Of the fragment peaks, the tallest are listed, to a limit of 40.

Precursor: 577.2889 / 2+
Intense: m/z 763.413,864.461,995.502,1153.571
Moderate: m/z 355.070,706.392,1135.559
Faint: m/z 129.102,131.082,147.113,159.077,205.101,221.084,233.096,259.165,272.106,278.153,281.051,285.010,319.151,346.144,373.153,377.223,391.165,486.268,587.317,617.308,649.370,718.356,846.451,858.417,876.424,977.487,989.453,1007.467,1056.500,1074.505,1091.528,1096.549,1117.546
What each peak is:
- 147.113: y1 +K
- 278.153: y2 +M
- 377.223: y3 +V
- 649.370: y6 +GSK
- 706.392: y7 +G
- 763.413: y8 +G
- 864.461: y9 +T
- 995.502: y10 +M
- 1096.549: y11 +T
- 159.077: b2 +GT
- 391.165: b4 +MT
- 876.424: b10
- 1007.467: b11 +M
- 129.102: y1-H2O
- 846.451: y9-H2O
- 977.487: y10-H2O
- 272.106: b3-H2O
- 373.153: b4-H2O
- 858.417: b10-H2O
- 989.453: b11-H2O
- 131.082: a2
- 1153.571: p
- 205.101: internal-TM-CO
- 233.096: internal-TM
Potential peptides:
1. GTMTGGGSKVMK (0.99)
PTMs: none; Theoretical neutral mass: 1152.5631 Da; Error: +0.1 ppm; Bond coverage: 9 of 11; Taxon: Homo sapiens; Measured neutral mass: 1152.563 Da

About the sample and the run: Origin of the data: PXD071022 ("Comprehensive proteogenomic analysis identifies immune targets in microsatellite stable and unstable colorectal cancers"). Organism(s): Homo sapiens. Experimental condition: material: primary tumor tissue (colon); clinical group: gastrointestinal stromal tumor; extract: HLA class I peptides (W6/32 immunoprecipitation). Which protease was used? None; the peptides were measured undigested. Instrument: Orbitrap Ascend.